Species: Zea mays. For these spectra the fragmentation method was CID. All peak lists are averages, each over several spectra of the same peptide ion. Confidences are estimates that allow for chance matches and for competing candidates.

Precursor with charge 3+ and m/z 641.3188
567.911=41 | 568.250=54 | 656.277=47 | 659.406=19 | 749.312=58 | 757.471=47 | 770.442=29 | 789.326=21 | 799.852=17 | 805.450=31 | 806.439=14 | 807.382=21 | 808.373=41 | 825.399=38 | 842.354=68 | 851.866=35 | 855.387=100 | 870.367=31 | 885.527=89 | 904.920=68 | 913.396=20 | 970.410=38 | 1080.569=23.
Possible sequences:
1) IVLVHGEGFGAWC[+57.0215]WYK | 0.99
Monoisotopic mass: 1920.9345 Da
Share of listed intensity explained: 49%
Backbone bonds with an ion: 8 of 15
Residues the ladder does not order: L3-V4, H5-G8, C13-K16
Interpreted peaks:
ion	m/z
y4	656.277
y5	842.354
y6	913.396
y7	970.410
y12²⁺	749.312
y14²⁺	855.387
y15²⁺	904.920
b8	805.450
b11	1080.569
b8 13C	806.439